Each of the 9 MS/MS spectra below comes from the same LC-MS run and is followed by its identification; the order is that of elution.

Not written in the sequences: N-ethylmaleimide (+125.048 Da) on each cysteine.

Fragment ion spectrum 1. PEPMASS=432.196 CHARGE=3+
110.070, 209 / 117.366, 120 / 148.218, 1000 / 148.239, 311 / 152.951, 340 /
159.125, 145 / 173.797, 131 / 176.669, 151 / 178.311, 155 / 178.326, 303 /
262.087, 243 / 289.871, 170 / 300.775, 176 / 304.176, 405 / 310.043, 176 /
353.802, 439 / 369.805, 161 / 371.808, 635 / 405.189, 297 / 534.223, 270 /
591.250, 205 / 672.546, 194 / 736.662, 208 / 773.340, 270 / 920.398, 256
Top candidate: LNM[+15.9949]FSTDHEGK
Probability: 0.90
Modifications: oxidation on M3
Molecular formula: C54H83N15O20S
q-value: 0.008
Order taken from the database: S5-K11
Peak identities: y7 at 773.340, y8 at 920.398, y9++ at 534.223, y10++ at 591.250, imm(H) at 110.070

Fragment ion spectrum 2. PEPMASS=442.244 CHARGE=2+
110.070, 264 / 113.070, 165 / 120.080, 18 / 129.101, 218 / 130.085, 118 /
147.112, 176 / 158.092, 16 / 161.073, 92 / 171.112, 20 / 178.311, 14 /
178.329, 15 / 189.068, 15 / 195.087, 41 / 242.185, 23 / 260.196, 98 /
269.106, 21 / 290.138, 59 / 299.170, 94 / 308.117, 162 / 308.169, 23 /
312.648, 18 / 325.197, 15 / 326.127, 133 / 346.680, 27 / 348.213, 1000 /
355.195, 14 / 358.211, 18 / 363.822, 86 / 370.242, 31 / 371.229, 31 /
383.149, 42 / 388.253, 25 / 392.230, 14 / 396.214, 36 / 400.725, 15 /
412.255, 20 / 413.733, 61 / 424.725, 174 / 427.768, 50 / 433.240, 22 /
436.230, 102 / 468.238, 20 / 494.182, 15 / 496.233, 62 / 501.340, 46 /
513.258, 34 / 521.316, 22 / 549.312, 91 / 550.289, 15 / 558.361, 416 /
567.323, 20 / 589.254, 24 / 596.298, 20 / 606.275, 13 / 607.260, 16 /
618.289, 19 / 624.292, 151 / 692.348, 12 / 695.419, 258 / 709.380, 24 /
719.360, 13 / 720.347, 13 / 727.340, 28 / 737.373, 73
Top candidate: GMHGLQLK
Probability: 0.99
Modifications: none
Molecular formula: C38H66N12O10S
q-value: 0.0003
Order taken from the database: none
Peak identities: y1 at 147.112, y2 at 260.196, y3 at 388.253, y4 at 501.340, y5 at 558.361, y6 at 695.419, y6++ at 348.213, y7++ at 413.733, b2 at 189.068, b3 at 326.127, b4 at 383.149, b5 at 496.233, b6 at 624.292, b6++ at 312.648, b7 at 737.373, y1-H2O at 129.101, y1-NH3 at 130.085, y2-H2O at 242.185, y3-H2O at 370.242, y3-NH3 at 371.229, b3-H2O at 308.117, b6-H2O at 606.275, b6-NH3 at 607.260, b7-H2O at 719.360, b7-NH3 at 720.347, a2 at 161.073, a5 at 468.238, a6 at 596.298, a7 at 709.380, p-H2O++ at 433.240, internal-GL at 171.112, internal-HG at 195.087, internal-MH at 269.106, internal-GLQ at 299.170, internal-HGL at 308.169, internal-GLQL at 412.255, internal-HGLQ at 436.230, imm(H) at 110.070

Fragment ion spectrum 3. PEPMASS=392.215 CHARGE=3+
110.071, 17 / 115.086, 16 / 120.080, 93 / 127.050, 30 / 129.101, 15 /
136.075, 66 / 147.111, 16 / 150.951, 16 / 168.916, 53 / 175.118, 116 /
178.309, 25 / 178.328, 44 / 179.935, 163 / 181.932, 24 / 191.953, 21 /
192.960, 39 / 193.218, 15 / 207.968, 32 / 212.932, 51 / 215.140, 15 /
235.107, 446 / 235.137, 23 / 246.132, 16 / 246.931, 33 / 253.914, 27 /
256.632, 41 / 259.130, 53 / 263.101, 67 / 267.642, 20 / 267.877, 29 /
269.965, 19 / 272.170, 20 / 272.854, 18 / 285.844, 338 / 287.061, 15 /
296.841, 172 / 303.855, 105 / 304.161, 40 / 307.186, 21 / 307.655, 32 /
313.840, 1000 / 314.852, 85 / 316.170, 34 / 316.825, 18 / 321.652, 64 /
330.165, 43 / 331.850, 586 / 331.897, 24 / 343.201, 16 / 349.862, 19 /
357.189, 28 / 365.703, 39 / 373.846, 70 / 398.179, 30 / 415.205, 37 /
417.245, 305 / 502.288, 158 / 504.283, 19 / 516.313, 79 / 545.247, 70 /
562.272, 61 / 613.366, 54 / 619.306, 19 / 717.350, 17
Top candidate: GNSRFPVLER
Probability: 0.99
Modifications: none
Molecular formula: C51H83N17O15
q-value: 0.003
Order taken from the database: G1-N2, S3-R4
Peak identities: y1 at 175.118, y2 at 304.161, y3 at 417.245, y4 at 516.313, y5 at 613.366, y5++ at 307.186, y8++ at 502.288, b4 at 415.205, b5 at 562.272, b6++ at 330.165, b4-NH3 at 398.179, b5-NH3 at 545.247, b6-NH3++ at 321.652, imm(F) at 120.080

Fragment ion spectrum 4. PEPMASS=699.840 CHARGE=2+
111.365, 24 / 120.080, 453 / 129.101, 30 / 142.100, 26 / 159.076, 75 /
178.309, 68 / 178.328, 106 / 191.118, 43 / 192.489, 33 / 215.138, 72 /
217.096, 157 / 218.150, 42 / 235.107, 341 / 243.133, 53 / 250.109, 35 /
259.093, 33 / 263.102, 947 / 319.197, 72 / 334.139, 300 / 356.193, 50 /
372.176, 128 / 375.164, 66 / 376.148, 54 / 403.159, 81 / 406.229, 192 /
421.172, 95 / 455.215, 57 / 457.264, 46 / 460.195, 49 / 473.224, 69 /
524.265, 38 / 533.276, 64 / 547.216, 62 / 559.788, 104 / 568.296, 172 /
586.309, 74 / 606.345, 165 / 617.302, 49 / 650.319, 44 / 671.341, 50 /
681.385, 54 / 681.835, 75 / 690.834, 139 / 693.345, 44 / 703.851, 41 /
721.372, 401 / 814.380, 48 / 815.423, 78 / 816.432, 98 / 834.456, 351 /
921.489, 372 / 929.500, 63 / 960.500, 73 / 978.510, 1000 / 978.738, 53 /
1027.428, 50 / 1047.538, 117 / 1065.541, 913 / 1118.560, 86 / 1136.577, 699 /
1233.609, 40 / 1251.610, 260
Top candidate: FDASGSLDSLSTAK
Probability: 0.99
Modifications: none
Molecular formula: C59H95N15O24
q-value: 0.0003
Order taken from the database: S9-L10, A13-K14
Peak identities: y2 at 218.150, y3 at 319.197, y4 at 406.229, y6 at 606.345, y7 at 721.372, y8 at 834.456, y9 at 921.489, y10 at 978.510, y11 at 1065.541, y11++ at 533.276, y12 at 1136.577, y13 at 1251.610, b2 at 263.102, b3 at 334.139, b4 at 421.172, y1-H2O at 129.101, y10-H2O at 960.500, y11-H2O at 1047.538, y11-H2O++ at 524.265, y12-H2O at 1118.560, y12-H2O++ at 559.788, y13-H2O++ at 617.302, b4-H2O at 403.159, b6-H2O at 547.216, a2 at 235.107, p-H2O++ at 690.834, internal-AS at 159.076, imm(F) at 120.080

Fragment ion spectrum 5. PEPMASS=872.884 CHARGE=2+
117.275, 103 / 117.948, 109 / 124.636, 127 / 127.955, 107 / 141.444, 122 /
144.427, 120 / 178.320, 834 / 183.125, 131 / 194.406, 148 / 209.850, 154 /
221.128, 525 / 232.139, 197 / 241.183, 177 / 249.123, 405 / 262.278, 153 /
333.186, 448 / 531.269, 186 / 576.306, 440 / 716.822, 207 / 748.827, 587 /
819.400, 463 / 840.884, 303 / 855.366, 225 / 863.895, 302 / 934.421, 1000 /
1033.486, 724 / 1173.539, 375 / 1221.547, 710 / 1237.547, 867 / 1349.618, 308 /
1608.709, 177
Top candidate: TFM[+15.9949]QGMVDNEGSVTGR
Probability: 0.95
Competing matches: TFMQGM[+15.9949]VDNEGSVTGR [0.05]
These differ only in where the modification sits.
Modifications: oxidation on M3
Molecular formula: C70H113N21O27S2
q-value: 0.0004
Order taken from the database: T1-F2, G5-M6, N9-E10, G11-V13, G15-R16
Peak identities (top candidate): y2 at 232.139, y3 at 333.186, y6 at 576.306, y8 at 819.400, y9 at 934.421, y10 at 1033.486, y12 at 1221.547, y13 at 1349.618, y14++ at 748.827, b2 at 249.123, y14-CH4SO++ at 716.822, a2 at 221.128, p-CH4SO++ at 840.884

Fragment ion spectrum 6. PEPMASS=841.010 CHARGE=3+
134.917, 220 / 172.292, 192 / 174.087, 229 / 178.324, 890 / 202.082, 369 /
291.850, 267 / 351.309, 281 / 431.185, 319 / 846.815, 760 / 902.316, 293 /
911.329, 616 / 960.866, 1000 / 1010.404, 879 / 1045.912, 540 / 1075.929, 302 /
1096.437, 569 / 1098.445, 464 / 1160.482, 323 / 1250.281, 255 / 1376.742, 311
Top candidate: NSGATAVVEGCGDHGCEYMTGGR
Probability: 0.90
Modifications: only the fixed ones
Molecular formula: C101H153N31O39S3
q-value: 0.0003
Order taken from the database: N1-S2, G3-A4, G10-H14, G15-R23
Peak identities: y9 at 1098.445, y14++ at 846.815, y15++ at 911.329, y16++ at 960.866, y17++ at 1010.404, y18++ at 1045.912, y19++ at 1096.437, y21++ at 1160.482, b2 at 202.082, b5 at 431.185, y15-H2O++ at 902.316, a2 at 174.087

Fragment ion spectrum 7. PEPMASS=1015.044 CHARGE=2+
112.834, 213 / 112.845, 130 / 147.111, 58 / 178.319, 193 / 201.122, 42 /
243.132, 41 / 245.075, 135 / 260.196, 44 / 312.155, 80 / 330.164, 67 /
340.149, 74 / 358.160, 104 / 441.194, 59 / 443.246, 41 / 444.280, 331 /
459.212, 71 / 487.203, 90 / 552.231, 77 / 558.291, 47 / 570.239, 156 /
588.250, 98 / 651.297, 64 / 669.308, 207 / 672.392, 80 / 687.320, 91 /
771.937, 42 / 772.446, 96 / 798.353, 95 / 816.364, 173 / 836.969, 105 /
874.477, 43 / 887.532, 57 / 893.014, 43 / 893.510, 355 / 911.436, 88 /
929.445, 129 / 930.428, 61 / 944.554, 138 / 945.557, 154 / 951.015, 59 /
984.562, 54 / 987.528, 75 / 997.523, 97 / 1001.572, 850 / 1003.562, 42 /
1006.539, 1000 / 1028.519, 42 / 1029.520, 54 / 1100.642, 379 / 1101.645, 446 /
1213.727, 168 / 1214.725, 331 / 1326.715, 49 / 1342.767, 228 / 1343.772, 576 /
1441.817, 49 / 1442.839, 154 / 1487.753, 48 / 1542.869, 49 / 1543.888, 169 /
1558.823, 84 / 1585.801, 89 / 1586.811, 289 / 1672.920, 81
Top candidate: EDIETVELVGGSTRVPSLK
Probability: 0.99
Modifications: none
Molecular formula: C87H149N23O32
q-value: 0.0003
Order taken from the database: E1-D2, S12-V15, P16-S17
Peak identities: y1 at 147.111, y2 at 260.196, y4 at 444.280, y8 at 887.532, y9 at 944.554, y10 at 1001.572, y11 at 1100.642, y12 at 1213.727, y13 at 1342.767, y14 at 1441.817, y15 at 1542.869, y15++ at 771.937, y17++ at 893.014, b2 at 245.075, b3 at 358.160, b4 at 487.203, b5 at 588.250, b6 at 687.320, b7 at 816.364, b8 at 929.445, b9 at 1028.519, b15 at 1585.801, b3-H2O at 340.149, b5-H2O at 570.239, b6-H2O at 669.308, b7-H2O at 798.353, b8-H2O at 911.436, a3 at 330.164, p-NH3++ at 1006.539, internal-TV at 201.122, internal-IE at 243.132, internal-IETV at 443.246, y9 isotope at 945.557, b9 isotope at 1029.520, y11 isotope at 1101.645

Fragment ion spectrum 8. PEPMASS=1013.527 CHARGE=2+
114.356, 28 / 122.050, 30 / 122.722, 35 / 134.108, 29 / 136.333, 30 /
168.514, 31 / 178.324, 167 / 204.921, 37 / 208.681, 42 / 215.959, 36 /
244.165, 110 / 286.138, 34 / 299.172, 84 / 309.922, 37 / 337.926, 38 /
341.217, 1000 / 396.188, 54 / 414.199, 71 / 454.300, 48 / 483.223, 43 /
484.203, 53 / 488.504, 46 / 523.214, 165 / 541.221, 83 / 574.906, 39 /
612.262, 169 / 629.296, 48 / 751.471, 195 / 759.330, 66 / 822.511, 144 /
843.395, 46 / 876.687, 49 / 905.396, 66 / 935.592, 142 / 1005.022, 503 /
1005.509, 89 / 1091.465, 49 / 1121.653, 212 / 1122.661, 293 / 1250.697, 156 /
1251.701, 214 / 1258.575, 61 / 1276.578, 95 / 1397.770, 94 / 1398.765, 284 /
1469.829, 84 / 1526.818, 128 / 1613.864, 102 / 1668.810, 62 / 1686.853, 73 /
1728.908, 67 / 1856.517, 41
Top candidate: QGLDSGAFEGEIAPVTLPPK
Probability: 0.99
Modifications: none
Molecular formula: C91H144N22O30
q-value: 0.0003
Order taken from the database: Q1-L3, S5-A7, G10-E11, P14-T16, P19-K20
Peak identities: y2 at 244.165, y3 at 341.217, y4 at 454.300, y7 at 751.471, y8 at 822.511, y9 at 935.592, y11 at 1121.653, y12 at 1250.697, y13 at 1397.770, b3 at 299.172, b4 at 414.199, b7 at 629.296, b9 at 905.396, b11 at 1091.465, b4-H2O at 396.188, b5-H2O at 483.223, b5-NH3 at 484.203, b6-NH3 at 541.221, b7-NH3 at 612.262, b8-NH3 at 759.330, b13-NH3 at 1258.575, b17-NH3 at 1668.810, p-NH3++ at 1005.022, internal-GLD at 286.138, y11 isotope at 1122.661, y12 isotope at 1251.701

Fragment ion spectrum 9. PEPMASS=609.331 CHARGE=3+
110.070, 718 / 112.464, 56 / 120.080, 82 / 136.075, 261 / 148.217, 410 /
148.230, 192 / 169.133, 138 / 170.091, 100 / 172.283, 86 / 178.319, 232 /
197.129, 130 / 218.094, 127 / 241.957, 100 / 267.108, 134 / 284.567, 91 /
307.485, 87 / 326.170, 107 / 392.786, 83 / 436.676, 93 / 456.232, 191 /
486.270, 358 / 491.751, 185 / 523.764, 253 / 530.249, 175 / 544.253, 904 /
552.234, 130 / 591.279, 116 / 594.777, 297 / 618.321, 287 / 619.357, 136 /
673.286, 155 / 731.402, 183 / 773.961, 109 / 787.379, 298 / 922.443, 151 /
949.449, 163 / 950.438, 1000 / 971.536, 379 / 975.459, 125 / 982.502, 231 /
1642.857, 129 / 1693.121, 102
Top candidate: HLSLPAYEALIETAAAR
Probability: 0.90
Modifications: none
Molecular formula: C82H132N22O25
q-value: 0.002
Order taken from the database: H1-A6, Y7-E8, E12-R17
Peak identities: y6 at 618.321, y7 at 731.402, b6 at 619.357, b8++ at 456.232, b9 at 982.502, b9++ at 491.751, imm(H) at 110.070, imm(Y) at 136.075

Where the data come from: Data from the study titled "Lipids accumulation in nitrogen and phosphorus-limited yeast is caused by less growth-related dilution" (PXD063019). Species listed for the study: Yarrowia lipolytica and Rhodotorula toruloides. Conditions of this sample: strain: IFO0880; material: cells; method: label-free data-dependent acquisition, Orbitrap Fusion Lumos. Proteins were cut into peptides with trypsin. How were the ions fragmented? By HCD.